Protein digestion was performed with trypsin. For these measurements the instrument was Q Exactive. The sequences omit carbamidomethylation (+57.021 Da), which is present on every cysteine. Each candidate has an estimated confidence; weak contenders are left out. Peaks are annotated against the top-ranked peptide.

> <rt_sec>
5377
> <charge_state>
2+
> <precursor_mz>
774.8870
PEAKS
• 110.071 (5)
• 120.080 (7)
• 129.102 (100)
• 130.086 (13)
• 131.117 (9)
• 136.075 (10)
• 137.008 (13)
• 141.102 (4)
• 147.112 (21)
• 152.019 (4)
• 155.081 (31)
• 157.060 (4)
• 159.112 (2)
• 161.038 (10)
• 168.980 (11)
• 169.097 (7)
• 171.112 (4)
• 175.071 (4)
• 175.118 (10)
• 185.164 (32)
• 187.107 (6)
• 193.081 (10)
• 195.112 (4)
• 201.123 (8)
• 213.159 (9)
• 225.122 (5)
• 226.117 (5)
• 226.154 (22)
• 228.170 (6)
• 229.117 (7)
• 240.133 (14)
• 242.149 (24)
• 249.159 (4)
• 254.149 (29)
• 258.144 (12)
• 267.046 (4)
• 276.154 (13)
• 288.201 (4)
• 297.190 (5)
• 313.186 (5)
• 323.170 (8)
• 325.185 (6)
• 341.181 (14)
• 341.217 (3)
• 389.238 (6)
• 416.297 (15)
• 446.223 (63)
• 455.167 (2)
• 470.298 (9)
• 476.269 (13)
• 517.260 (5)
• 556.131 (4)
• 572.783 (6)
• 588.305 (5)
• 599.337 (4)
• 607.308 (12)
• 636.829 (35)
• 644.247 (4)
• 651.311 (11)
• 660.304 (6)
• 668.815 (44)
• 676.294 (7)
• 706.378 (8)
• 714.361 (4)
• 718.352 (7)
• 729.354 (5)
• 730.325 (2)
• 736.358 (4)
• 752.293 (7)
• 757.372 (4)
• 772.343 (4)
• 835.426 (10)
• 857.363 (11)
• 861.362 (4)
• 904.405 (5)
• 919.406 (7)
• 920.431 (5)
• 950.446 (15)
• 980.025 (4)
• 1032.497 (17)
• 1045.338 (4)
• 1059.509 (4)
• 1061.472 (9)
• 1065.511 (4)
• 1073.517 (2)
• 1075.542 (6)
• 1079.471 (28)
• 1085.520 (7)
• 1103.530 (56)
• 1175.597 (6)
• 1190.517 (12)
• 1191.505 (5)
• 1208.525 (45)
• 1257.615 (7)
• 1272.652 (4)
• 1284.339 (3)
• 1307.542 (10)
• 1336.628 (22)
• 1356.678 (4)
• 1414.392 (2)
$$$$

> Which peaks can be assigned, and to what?
120.080 = imm F, 175.071 = y2-18, 193.081 = y2, 226.154 = b2, 313.186 = b3, 446.223 = y5, 517.260 = y6, 772.343 = b7, 919.406 = b8, 1032.497 = b9, 1075.542 = a10, 1085.520 = b10-18, 1103.530 = b10, 1257.615 = b12, 1356.678 = b13

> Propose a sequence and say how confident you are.
1. KPSENTDFLAPGVSS - 90%
Probably co-isolated: LVKEEDEVMSLEK [z=2] - 147.112 = y1, 213.159 = b2, 276.154 = y2, 389.238 = y3, 470.298 = b4, 476.269 = y4, 599.337 = b5, 607.308 = y5, 706.378 = y6, 714.361 = b6, 950.446 = y8, 1073.517 = b9, 1208.525 = y10, 1336.628 = y11